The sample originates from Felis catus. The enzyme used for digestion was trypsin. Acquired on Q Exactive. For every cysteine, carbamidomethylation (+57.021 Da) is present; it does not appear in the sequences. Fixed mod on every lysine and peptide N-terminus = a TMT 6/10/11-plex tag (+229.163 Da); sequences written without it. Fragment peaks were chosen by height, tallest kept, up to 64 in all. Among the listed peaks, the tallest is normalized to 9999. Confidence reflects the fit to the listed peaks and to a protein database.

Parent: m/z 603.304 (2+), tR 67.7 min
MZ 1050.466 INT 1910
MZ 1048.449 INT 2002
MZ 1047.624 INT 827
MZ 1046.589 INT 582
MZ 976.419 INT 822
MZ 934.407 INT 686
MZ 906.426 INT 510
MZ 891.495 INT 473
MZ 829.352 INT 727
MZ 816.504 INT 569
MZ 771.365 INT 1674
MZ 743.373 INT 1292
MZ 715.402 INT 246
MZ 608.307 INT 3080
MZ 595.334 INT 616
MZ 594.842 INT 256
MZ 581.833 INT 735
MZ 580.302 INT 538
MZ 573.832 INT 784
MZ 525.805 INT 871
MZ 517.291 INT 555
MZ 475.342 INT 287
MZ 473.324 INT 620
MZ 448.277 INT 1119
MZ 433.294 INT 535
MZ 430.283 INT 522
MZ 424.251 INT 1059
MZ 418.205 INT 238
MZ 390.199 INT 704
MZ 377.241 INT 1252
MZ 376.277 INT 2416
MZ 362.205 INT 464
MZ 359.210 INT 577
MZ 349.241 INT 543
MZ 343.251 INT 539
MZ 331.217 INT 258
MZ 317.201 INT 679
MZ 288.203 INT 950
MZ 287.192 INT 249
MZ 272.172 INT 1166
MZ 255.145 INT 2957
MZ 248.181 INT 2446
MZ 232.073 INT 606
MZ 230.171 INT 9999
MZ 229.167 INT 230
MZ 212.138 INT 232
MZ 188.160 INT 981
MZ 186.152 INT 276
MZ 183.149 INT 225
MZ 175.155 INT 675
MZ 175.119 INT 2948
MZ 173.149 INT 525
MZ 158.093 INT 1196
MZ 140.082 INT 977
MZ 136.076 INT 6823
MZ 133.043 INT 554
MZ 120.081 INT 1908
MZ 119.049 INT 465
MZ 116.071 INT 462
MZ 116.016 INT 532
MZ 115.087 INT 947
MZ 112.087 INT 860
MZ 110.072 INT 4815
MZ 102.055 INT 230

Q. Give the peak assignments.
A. 175.119 [y1 +R], 272.172 [y2 +P], 377.241 [b1 +F], 448.277 [b2 +A], 608.307 [b3 +C], 771.365 [b4 +Y], 158.093 [y1-17], 255.145 [y2-17], 418.205 [y3-17], 349.241 [a1], 743.373 [a4], 112.087 [R-17 immonium], 120.081 [F immonium], 133.043 [C(cam) immonium], 136.076 [Y immonium], 230.171 [tag ion]

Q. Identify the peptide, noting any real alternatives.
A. FACYYPR (almost certain)

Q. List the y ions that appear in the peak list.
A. y1 and y2.

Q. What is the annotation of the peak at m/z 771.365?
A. That's b4 at m/z 771.365, in other words the first 4 residues (FACY), charge 1+.

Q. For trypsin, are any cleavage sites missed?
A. No, none.

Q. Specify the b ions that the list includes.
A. b1, b2, b3 and b4.